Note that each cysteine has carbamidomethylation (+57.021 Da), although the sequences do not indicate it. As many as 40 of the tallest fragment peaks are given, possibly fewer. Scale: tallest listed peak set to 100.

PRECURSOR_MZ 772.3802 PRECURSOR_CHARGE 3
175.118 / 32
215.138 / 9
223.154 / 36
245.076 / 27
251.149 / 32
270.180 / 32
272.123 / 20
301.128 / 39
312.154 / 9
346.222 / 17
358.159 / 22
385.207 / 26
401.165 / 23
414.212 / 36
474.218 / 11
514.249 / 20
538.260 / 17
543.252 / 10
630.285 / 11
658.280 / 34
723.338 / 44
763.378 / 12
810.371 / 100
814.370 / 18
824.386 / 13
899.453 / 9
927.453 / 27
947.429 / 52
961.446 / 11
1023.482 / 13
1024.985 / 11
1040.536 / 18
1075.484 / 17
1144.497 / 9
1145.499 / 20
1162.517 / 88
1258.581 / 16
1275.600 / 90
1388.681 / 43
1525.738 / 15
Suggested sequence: LK(+27.99)DELYHIISQHSGQSFER (fair, 70%) or (+27.99)-LKDELYHIISQHSGQSFER (speculative, 20%)
Species: Flavobacterium johnsoniae
Observed mass: 2314.119 Da
Assignments, assuming the first:
175.118 / 32 [y1]
215.138 / 9 [unknown]
223.154 / 36 [internal-HI-CO]
245.076 / 27 [internal-DE]
251.149 / 32 [internal-HI]
270.180 / 32 [b2]
272.123 / 20 [internal-K(+27.99)D]
301.128 / 39 [internal-YH]
312.154 / 9 [unknown]
346.222 / 17 [unknown]
358.159 / 22 [internal-DEL]
385.207 / 26 [b3]
401.165 / 23 [internal-K(+27.99)DE]
414.212 / 36 [internal-LYH]
474.218 / 11 [y8++]
514.249 / 20 [b4]
538.260 / 17 [y4]
543.252 / 10 [internal-ELYH]
630.285 / 11 [unknown]
658.280 / 34 [unknown]
723.338 / 44 [y6]
763.378 / 12 [y13++]
810.371 / 100 [y7]
814.370 / 18 [unknown]
824.386 / 13 [unknown]
899.453 / 9 [a7]
927.453 / 27 [b7]
947.429 / 52 [y8]
961.446 / 11 [unknown]
1023.482 / 13 [y17++]
1024.985 / 11 [unknown]
1040.536 / 18 [b8]
1075.484 / 17 [y9]
1144.497 / 9 [y10-H2O]
1145.499 / 20 [y10-NH3]
1162.517 / 88 [y10]
1258.581 / 16 [y11-NH3]
1275.600 / 90 [y11]
1388.681 / 43 [y12]
1525.738 / 15 [y13]

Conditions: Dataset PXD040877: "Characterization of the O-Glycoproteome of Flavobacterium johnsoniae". The sample was prepared from Flavobacterium johnsoniae UW101. Experimental condition: strain: UW101; material: soluble fraction; extract: SDS-PAGE gel bands, trypsin digest. The digestion used trypsin. Instrument for these spectra: Orbitrap Fusion Lumos.